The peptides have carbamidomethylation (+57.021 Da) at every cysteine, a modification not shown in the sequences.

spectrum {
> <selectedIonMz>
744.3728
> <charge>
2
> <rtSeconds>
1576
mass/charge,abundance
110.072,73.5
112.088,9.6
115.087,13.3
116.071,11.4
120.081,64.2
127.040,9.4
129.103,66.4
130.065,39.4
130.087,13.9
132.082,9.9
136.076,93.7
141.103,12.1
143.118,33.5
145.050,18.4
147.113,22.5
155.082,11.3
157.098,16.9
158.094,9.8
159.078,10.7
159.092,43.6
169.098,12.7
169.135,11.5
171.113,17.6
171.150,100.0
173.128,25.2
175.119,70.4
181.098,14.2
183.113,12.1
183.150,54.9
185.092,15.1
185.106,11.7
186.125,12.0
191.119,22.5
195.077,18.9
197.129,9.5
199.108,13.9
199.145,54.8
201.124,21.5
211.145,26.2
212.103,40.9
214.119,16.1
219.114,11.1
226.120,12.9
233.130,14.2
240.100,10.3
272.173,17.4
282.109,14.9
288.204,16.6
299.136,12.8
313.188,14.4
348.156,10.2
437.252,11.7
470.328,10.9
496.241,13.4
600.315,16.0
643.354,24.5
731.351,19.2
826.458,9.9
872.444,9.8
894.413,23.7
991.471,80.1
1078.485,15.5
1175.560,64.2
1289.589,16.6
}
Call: VVNPSPYMYYVR
Confidence: 0.99
Chemical formula: C70H102N16O18S; Monoisotopic mass: 1486.7279 Da; Precursor error: +2.1 ppm; Share of listed intensity explained: 38%; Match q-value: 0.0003; Protein: Anthranilate synthase component 1 (trpE, A0A0K2GCN8); Position in protein: 274-285; Order taken from the database: P4-S5, Y10-V11
Assigned peaks: 112.088 -> R-NH3 immonium, 136.076 -> Y immonium, 158.094 -> y1-NH3, 171.150 -> a2, 175.119 -> y1, 199.145 -> b2, 299.136 -> internal NPS, 313.188 -> b3, 348.156 -> internal SPY, 437.252 -> y3, 496.241 -> y7^2, 600.315 -> y4, 731.351 -> y5, 894.413 -> y6, 991.471 -> y7, 1175.560 -> y9, 1289.589 -> y10

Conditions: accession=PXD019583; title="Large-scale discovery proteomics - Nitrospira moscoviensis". The sample originates from Nitrospira moscoviensis. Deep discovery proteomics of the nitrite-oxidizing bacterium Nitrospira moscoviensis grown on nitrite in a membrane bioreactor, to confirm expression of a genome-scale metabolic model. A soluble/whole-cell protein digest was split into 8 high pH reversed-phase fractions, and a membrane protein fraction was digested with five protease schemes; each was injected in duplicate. Sample conditions: strain: M-1; genome: NZ_CP011801.1; material: cells; medium: NOB mineral salts medium with nitrite; setting: membrane bioreactor, steady state; extract: membrane protein fraction (DDM solubilised). Protein cleavage by trypsin. The mass spectrometer used for acquisition was Q Exactive.